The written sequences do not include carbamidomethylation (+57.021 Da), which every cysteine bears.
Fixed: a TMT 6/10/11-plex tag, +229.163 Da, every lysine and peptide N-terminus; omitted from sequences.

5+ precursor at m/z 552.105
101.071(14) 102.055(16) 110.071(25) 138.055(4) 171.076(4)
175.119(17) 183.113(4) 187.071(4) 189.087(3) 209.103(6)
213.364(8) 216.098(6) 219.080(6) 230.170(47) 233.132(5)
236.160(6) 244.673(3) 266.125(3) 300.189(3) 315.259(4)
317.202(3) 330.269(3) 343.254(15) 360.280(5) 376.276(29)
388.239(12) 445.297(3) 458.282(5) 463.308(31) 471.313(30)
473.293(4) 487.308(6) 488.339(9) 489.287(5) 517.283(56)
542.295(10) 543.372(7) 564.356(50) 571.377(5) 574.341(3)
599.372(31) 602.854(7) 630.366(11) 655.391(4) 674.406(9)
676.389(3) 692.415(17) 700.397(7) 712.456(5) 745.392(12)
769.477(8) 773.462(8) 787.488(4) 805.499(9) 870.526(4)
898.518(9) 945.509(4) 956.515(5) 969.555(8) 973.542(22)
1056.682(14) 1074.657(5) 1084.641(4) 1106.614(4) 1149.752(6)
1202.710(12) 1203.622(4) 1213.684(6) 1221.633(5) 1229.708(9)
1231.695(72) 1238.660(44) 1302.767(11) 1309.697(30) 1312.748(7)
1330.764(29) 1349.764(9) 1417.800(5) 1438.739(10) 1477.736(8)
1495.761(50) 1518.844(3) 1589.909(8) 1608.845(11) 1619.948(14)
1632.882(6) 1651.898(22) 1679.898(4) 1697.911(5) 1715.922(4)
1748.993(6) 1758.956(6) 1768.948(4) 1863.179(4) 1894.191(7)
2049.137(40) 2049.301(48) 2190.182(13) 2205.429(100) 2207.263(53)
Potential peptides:
  SAELN[Deamidated]KEVSTNTAM[Oxidation]IQTSK 99%
Chemical formula: C108[13C]12H205N26[15N]3O41S | Matched intensity: 39% | Bond coverage: 15 of 18 | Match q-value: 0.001 | Protein's organism: Homo sapiens | Neutral mass: 2755.489 Da | Order not fixed by the main ion series: K6-E7, T12-M14
Fragment annotation: b7 at 1231.695, b3 at 517.283, y3 at 564.356, intact tag at 230.170, y9 at 1238.660, y2 at 463.308, b8 at 1330.764, y1 at 376.276, y4 at 692.415, E immonium at 102.055, Q immonium at 101.071, b2 at 388.239, b5 at 745.392, b4 at 630.366, a8 at 1302.767, y4-18 at 674.406, y5 at 805.499, b8-18 at 1312.748, b9-18^2 at 700.397, b11 at 1632.882, b7-18 at 1213.684, b9 at 1417.800, a3 at 489.287, y9-17 at 1221.633, b6-18 at 1084.641, b12-18 at 1715.922, y8-18 at 1106.614, y5-18 at 787.488, y2-18 at 445.297, b10 at 1518.844, b1 at 317.202

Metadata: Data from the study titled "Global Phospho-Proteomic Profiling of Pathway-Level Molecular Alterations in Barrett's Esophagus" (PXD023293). Species: Homo sapiens. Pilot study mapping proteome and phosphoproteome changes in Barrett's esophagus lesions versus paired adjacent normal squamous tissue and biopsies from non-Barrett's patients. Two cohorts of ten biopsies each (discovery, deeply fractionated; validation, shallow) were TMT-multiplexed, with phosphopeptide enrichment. Conditions of this sample: material: esophageal biopsy; multiplexed: Barrett's esophagus, paired adjacent normal and non-Barrett's control biopsies. Proteolytic enzyme: trypsin. Data were collected on Q Exactive HF-X. Processing: isotope clusters collapsed and converted to charge 1; other peaks left as measured.